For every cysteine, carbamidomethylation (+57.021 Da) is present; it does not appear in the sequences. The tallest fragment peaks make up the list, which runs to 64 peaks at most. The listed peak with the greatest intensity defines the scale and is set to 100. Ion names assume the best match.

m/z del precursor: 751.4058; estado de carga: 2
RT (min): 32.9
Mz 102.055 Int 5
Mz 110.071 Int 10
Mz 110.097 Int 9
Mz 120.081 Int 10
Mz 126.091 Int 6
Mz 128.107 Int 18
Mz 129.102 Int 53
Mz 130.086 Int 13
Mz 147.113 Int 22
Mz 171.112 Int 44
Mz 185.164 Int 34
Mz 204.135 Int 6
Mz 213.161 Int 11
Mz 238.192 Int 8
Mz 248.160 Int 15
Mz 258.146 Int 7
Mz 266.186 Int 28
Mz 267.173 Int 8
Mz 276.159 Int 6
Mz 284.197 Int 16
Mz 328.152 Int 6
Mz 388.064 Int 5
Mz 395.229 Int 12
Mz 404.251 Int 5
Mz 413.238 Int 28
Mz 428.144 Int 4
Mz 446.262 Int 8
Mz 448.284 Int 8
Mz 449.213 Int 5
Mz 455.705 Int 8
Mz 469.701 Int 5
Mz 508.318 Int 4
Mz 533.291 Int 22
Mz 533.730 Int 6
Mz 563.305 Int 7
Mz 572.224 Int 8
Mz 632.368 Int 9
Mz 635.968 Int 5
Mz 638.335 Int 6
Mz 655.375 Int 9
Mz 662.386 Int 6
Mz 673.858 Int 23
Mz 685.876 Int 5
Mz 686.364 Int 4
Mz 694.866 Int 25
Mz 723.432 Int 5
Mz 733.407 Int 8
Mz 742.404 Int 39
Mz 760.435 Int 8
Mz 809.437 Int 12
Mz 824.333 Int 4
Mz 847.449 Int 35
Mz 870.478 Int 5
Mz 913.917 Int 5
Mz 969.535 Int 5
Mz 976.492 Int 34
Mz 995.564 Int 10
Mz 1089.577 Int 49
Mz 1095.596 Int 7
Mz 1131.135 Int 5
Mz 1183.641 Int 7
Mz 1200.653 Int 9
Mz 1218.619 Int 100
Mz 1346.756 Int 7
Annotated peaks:
E immonium	102.06
a1	128.11
y1-H2O	129.10
y1-NH3	130.09
y1	147.11
internal GL	171.11
y2-H2O	258.15
b2-H2O	266.19
b2-NH3	267.17
y2	276.16
b2	284.20
b3-H2O	395.23
b3	413.24
y4	446.26
b4-H2O	508.32
y5	533.29
y6	632.37
b5-NH3	638.34
b5	655.38
y12²⁺	673.86
b6	742.40
y7	760.44
y8	847.45
b8	969.54
y9	976.49
y10	1089.58
y11	1218.62
Peptide candidates:
  [Acetyl]-LKELESQVSGLEK (confidence 0.99)
Mods: acetylation on the N-terminus; Elemental formula: C65H112N16O24; Monoisotopic mass: 1500.8035 Da; Precursor error: -4.3 ppm; Explained intensity: 67%; Protein match: Ribosome-binding protein 1 (RRBP1, Q9P2E9); Location: 989-1001; Taxon: Homo sapiens; Neutral mass: 1500.797 Da; Order not shown by the fragments: G10-L11

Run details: Sample source (organism): Homo sapiens. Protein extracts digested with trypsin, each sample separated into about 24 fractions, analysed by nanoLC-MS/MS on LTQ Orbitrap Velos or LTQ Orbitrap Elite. Proteins were digested with trypsin. Fragmentation used: HCD.